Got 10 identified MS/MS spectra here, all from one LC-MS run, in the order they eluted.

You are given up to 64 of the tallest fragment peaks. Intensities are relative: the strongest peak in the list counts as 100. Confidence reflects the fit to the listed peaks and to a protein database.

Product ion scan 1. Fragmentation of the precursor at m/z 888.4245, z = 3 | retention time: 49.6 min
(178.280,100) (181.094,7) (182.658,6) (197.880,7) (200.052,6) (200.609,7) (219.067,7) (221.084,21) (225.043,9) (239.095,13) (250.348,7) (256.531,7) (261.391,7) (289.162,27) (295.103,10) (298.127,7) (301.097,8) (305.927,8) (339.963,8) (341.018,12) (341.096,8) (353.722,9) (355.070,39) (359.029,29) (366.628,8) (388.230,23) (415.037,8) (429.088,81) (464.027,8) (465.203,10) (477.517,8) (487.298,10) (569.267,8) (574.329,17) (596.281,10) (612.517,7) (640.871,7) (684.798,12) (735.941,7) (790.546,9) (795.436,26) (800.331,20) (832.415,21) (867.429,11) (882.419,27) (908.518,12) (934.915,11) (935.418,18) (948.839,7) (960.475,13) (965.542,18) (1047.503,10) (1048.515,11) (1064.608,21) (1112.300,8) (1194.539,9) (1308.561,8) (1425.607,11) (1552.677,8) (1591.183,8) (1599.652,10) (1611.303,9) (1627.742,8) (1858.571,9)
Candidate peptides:
1) KNNPDLILGVC[+71.0371]GC[+71.0371]M[+15.9949]SQEESVVNR	fairly high
Organism: Bacillus subtilis; Precursor neutral mass: 2662.252 Da
Labelled peaks:
- 289.16: y2
- 388.23: y3
- 487.30: y4
- 569.27: b5
- 574.33: y5
- 684.80: y11^2+
- 795.44: b7
- 800.33: y13^2+
- 832.42: y7
- 882.42: parent-18^3+
- 908.52: b8
- 934.92: y16^2+
- 935.42: y16^2+ M+1
- 960.48: y8
- 965.54: b9
- 1047.50: y9
- 1048.52: y9 M+1
- 1064.61: b10
- 1194.54: y10
- 1425.61: y12
- 1599.65: y13

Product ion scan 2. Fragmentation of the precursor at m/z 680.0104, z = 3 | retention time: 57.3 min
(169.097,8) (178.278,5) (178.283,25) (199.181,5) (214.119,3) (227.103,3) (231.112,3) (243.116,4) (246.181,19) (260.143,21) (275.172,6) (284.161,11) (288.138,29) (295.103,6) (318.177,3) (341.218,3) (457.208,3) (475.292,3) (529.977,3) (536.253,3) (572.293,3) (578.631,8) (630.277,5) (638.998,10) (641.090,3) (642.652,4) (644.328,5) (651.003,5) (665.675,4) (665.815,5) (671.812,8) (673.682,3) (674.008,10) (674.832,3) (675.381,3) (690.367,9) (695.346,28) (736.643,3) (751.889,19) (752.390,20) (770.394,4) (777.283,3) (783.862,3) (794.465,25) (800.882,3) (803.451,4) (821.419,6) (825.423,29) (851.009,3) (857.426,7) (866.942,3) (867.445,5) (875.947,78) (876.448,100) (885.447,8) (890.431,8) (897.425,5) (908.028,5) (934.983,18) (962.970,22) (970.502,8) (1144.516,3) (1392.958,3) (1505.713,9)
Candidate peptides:
1) LC[+71.0371]TFIGDREEITLDDVK	fairly high
Organism: Bacillus subtilis; Precursor neutral mass: 2037.009 Da
Labelled peaks:
- 246.18: y2
- 260.14: a2
- 288.14: b2
- 536.25: b4
- 572.29: y5-17
- 674.01: parent-18^3+
- 674.83: b11^2+
- 690.37: y6
- 695.35: y12^2+
- 751.89: y13^2+
- 752.39: y13^2+ M+1
- 803.45: y7
- 825.42: y14^2+
- 866.94: y15-18^2+
- 867.45: y15-18^2+ M+1
- 875.95: y15^2+
- 876.45: y15^2+ M+1
- 962.97: y16^2+

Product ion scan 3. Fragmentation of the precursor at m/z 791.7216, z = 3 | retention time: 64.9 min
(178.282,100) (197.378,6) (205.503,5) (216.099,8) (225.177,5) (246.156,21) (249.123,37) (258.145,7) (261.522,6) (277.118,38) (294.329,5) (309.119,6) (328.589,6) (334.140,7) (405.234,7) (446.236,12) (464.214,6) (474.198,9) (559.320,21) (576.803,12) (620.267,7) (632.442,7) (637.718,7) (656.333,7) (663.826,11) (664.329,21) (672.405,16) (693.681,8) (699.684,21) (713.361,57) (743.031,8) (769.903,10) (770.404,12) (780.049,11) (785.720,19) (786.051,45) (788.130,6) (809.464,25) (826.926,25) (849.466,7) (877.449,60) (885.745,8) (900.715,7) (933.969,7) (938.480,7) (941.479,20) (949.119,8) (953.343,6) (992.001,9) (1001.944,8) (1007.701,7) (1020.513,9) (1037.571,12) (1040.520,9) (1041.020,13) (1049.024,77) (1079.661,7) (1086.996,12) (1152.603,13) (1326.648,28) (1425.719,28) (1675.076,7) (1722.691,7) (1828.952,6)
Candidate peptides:
1) FEGGTQTNIVC[+71.0371]DEVHILAEAR	fairly high
Organism: Bacillus subtilis; Precursor neutral mass: 2372.143 Da
Labelled peaks:
- 216.10: internal TN
- 246.16: y2
- 249.12: a2
- 277.12: b2
- 334.14: b3
- 405.23: y7^2+
- 446.24: y4
- 474.20: b5-18
- 559.32: y5
- 576.80: y10^2+
- 620.27: b6
- 663.83: y11^2+
- 672.41: y6
- 699.68: y19^3+
- 713.36: y12^2+
- 769.90: y13^2+
- 770.40: y13^2+ M+1
- 785.72: parent-18^3+
- 786.05: parent-17^3+
- 809.46: y7
- 826.93: y14^2+
- 877.45: y15^2+
- 941.48: y16^2+
- 992.00: y17^2+
- 1020.51: y18^2+
- 1037.57: y9
- 1040.52: y19-17^2+
- 1041.02: y19-17^2+ M+1
- 1049.02: y19^2+
- 1152.60: y10
- 1326.65: y11
- 1425.72: y12

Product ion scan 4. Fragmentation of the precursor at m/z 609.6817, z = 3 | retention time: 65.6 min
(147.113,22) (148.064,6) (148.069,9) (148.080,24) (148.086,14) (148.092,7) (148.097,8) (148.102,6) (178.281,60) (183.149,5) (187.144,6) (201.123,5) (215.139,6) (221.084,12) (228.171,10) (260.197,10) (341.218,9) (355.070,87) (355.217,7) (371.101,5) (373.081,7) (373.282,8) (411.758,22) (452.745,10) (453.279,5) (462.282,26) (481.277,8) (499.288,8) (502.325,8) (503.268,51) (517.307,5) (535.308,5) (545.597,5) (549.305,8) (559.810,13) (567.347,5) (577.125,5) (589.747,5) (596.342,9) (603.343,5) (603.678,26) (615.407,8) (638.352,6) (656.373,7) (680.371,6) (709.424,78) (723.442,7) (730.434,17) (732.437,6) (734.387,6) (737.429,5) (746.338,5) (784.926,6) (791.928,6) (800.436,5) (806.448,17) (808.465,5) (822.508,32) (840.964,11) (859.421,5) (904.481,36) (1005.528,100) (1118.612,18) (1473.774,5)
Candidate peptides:
1) VKVGDPLITC[+71.0371]DLELIK	fairly high
Organism: Bacillus subtilis; Precursor neutral mass: 1826.023 Da
Labelled peaks:
- 147.11: y1
- 187.14: y3^2+
- 215.14: internal IT
- 228.17: b2
- 260.20: y2
- 355.22: b7^2+
- 373.28: y3
- 411.76: b8^2+
- 452.75: y7^2+
- 453.28: b9-18^2+
- 462.28: b9^2+
- 481.28: b5-18
- 499.29: b5
- 502.33: y4
- 503.27: y8^2+
- 549.31: b10^2+
- 559.81: y9^2+
- 596.34: b6
- 603.68: parent-18^3+
- 615.41: y5
- 709.42: b7
- 730.43: y6
- 791.93: y14-17^2+
- 800.44: y14^2+
- 822.51: b8
- 840.96: b15^2+
- 904.48: y7
- 1005.53: y8
- 1118.61: y9

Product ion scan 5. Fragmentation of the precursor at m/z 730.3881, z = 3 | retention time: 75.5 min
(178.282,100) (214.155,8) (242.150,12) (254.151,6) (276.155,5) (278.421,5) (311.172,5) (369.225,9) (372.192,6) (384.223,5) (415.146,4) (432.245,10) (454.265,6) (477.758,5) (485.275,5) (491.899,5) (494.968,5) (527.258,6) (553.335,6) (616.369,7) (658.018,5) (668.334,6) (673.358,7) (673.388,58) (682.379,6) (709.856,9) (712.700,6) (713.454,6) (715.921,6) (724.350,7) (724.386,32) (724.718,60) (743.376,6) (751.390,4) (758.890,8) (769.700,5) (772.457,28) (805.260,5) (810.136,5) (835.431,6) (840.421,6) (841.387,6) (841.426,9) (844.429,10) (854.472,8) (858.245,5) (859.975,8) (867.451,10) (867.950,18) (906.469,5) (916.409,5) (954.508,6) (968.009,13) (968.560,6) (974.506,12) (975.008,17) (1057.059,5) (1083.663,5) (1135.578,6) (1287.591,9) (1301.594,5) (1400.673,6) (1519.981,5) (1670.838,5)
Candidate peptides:
1) QLFLWKEDEDIVGAIGVEK	fairly high
Theoretical neutral mass: 2188.1416 Da; Precursor error: +0.4 ppm; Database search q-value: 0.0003; Organism: Bacillus subtilis; Precursor neutral mass: 2188.142 Da; Residues whose order the peaks leave open: Q1-L2, F3-L4, K6-I11, A14-I15, G16-V17, E18-K19
Labelled peaks:
- 214.16: a2
- 242.15: b2
- 276.16: y2
- 372.19: b3-17
- 432.25: y4
- 485.28: b4-17
- 616.37: y6
- 673.39: y7
- 724.39: parent-18^3+
- 724.72: parent-17^3+
- 751.39: y14^2+
- 758.89: b12^2+
- 772.46: y8
- 835.43: y15-18^2+
- 844.43: y15^2+
- 974.51: y17^2+
- 975.01: y17^2+ M+1
- 1287.59: b10-17
- 1400.67: b11-17
- 1670.84: y15-17

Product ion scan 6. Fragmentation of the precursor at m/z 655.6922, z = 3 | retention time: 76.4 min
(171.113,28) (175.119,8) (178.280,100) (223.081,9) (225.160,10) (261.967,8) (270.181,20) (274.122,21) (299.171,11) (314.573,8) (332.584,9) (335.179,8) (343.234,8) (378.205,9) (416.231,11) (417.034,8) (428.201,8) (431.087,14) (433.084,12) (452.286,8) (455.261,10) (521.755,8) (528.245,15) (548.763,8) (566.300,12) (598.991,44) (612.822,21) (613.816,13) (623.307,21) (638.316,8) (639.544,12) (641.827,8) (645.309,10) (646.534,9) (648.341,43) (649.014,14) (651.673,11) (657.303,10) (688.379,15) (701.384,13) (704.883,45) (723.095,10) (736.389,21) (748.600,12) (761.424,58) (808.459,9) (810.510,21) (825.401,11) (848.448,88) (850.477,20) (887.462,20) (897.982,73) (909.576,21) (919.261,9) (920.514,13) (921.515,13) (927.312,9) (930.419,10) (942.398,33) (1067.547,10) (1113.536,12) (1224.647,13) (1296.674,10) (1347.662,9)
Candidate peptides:
1) GIVC[+71.0371]LLASLHWTAGEPVK	fairly high
Organism: Bacillus subtilis; Precursor neutral mass: 1964.055 Da
Labelled peaks:
- 171.11: b2
- 270.18: b3
- 343.23: y3
- 598.99: y16^3+
- 612.82: y11^2+
- 648.34: y12^2+
- 701.38: y7
- 704.88: y13^2+
- 761.42: y14^2+
- 848.45: y15^2+
- 887.46: y8
- 897.98: y16^2+
- 1224.65: y11

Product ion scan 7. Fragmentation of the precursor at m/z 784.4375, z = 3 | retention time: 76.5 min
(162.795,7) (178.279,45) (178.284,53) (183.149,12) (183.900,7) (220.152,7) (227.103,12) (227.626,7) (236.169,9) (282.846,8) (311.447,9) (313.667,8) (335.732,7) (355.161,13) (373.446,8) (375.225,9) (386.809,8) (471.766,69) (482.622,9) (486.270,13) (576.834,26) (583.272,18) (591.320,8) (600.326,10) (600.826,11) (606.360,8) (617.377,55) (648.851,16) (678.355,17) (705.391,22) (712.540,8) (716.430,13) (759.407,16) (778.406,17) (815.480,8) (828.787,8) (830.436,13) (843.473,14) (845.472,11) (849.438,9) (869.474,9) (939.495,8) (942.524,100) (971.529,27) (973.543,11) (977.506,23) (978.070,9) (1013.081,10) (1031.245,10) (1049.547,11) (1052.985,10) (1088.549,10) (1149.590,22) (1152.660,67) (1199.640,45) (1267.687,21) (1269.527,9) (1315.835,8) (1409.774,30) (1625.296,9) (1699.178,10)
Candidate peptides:
1) RVFLTPEQIDPLPETIDVIR	fairly high
Theoretical neutral mass: 2350.2896 Da; Precursor error: +0.4 ppm; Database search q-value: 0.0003; Organism: Bacillus subtilis; Precursor neutral mass: 2350.291 Da; Residues whose order the peaks leave open: R1-T5, P6-E7, T15-R20
Labelled peaks:
- 227.10: internal PE
- 355.16: internal PEQ
- 471.77: y8^2+
- 486.27: b8^2+
- 576.83: y10^2+
- 583.27: internal PEQID
- 591.32: b10-18^2+
- 600.33: b10^2+
- 600.83: b10^2+ M+1
- 617.38: b5
- 648.85: b11^2+
- 705.39: b12^2+
- 716.43: y6
- 815.48: a7
- 843.47: b7
- 845.47: y7
- 942.52: y8
- 971.53: b8
- 1152.66: y10
- 1199.64: b10
- 1267.69: y11
- 1409.77: b12

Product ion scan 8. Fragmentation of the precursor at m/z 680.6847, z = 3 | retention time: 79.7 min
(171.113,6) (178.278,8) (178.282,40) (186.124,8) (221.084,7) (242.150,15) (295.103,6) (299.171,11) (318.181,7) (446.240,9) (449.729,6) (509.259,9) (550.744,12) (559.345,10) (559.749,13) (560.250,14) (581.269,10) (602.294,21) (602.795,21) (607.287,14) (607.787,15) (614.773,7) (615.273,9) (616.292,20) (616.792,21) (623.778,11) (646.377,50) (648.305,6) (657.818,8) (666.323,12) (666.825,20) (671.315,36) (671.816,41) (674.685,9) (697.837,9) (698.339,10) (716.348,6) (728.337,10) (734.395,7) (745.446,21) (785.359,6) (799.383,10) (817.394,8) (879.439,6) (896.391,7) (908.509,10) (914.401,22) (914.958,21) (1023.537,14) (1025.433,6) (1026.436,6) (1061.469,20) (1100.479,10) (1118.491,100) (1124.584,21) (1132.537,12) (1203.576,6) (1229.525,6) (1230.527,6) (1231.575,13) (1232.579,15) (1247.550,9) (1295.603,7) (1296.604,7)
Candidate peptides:
1) DKTELETVTDYVSAELVK	fairly high
Theoretical neutral mass: 2039.0310 Da; Precursor error: +0.6 ppm; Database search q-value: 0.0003; Organism: Bacillus subtilis; Precursor neutral mass: 2039.032 Da; Residues whose order the peaks leave open: D1-E6, A14-K18
Labelled peaks:
- 449.73: b8-18^2+
- 509.26: b9^2+
- 559.35: y5
- 646.38: y6
- 648.31: b11^2+
- 674.69: parent-18^3+
- 697.84: b12^2+
- 698.34: b6-18
- 716.35: b6
- 745.45: y7
- 799.38: b7-18
- 817.39: b7
- 908.51: y8
- 1023.54: y9
- 1124.58: y10
- 1132.54: b10
- 1295.60: b11
- 1296.60: b11 M+1

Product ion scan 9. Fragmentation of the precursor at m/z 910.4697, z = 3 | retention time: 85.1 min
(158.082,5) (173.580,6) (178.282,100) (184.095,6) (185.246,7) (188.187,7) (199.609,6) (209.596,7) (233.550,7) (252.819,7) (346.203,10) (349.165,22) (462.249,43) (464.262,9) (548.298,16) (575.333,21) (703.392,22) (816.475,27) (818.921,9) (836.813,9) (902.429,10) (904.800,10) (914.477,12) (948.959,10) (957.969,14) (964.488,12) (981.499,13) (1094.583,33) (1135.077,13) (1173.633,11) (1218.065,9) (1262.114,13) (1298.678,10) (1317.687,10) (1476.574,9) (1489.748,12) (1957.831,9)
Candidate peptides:
1) HLNVSETSLIFGNGSDEIIQIIC[+71.0371]R	fairly high
Organism: Bacillus subtilis; Precursor neutral mass: 2728.387 Da
Labelled peaks:
- 349.17: y2
- 462.25: y3
- 464.26: b4
- 575.33: y4
- 703.39: y5
- 816.48: y6
- 904.80: parent-17^3+
- 948.96: b18-17^2+
- 981.50: b9
- 1094.58: b10
- 1173.63: y9
- 1298.68: b12
- 1317.69: y11

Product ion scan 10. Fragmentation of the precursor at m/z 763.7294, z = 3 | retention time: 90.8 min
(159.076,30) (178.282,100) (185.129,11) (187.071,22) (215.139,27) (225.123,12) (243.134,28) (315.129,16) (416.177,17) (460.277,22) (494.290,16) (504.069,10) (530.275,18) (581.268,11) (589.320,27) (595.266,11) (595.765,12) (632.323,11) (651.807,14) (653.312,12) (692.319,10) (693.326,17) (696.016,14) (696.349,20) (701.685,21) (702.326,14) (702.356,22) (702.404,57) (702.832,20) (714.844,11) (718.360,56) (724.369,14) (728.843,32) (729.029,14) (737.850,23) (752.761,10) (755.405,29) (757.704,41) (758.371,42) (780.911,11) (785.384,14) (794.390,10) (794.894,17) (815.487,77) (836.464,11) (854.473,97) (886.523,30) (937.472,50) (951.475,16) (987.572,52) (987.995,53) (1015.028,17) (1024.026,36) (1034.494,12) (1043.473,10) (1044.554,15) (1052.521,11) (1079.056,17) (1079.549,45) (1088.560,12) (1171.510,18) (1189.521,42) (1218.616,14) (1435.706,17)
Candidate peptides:
1) ELASGSKEEEEITALIEALEK	fairly high
Theoretical neutral mass: 2288.1635 Da; Precursor error: +1.3 ppm; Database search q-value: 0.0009; Organism: Bacillus subtilis; Precursor neutral mass: 2288.166 Da; Residues whose order the peaks leave open: E1-L2, A3-E11, A18-K21
Labelled peaks:
- 215.14: a2
- 225.12: b2-18
- 243.13: b2
- 460.28: y4
- 494.29: y9^2+
- 589.32: y5
- 595.27: b11^2+
- 595.77: b11^2+ M+1
- 651.81: b12^2+
- 693.33: b13-18^2+
- 702.33: b13^2+
- 702.40: y6
- 702.83: b13^2+ M+1
- 728.84: b14-18^2+
- 737.85: b14^2+
- 785.38: b15-18^2+
- 794.39: b15^2+
- 794.89: b15^2+ M+1
- 815.49: y7
- 886.52: y8
- 987.57: y9
- 1015.03: y19-18^2+
- 1024.03: y19^2+
- 1171.51: b11-18
- 1189.52: b11

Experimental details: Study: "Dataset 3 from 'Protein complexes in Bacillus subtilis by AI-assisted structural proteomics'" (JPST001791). Organism(s): Bacillus subtilis subsp. subtilis str. 168. The peptides result from digestion with trypsin. Acquired on Orbitrap Fusion Lumos.